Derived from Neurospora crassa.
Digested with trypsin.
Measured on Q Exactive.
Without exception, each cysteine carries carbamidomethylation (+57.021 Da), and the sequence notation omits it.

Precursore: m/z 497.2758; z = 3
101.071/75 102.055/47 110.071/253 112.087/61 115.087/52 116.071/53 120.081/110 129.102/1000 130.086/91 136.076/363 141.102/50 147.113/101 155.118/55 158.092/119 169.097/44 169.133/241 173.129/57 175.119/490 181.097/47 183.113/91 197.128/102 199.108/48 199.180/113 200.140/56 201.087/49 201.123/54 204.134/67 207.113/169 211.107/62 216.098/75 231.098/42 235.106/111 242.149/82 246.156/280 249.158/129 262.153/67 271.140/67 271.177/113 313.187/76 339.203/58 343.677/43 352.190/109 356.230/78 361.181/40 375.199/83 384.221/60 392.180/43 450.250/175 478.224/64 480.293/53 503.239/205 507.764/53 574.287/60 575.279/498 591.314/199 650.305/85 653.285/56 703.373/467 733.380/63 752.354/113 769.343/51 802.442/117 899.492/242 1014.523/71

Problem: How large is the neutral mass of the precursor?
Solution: Multiplying (m/z − 1.00728) by 3 gives a neutral mass of 1488.806 Da.

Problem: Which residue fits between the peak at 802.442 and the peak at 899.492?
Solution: The gap comes to 97.050. The residue that fits is proline (P), residue mass 97.053.

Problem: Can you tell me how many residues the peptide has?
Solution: 13 amino acid residues.

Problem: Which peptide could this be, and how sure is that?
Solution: KAYIDPVKAEEAR
Chance of being right: 90%

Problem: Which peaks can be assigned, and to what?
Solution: E immonium (102.055), R-NH3 immonium (112.087), Y immonium (136.076), y1-NH3 (158.092), internal PV-CO (169.133), y1 (175.119), b2-NH3 (183.113), internal PV (197.128), b2 (200.140), internal AE (201.087), internal AY-CO (207.113), internal AY (235.106), y2 (246.156), y6-NH3++ (343.677), y6++ (352.190), y3 (375.199), internal YID (392.180), y8++ (450.250), y9++ (507.764), b5-NH3 (574.287), y5 (575.279), b5 (591.314), y6 (703.373), y7 (802.442), y8 (899.492), y9 (1014.523)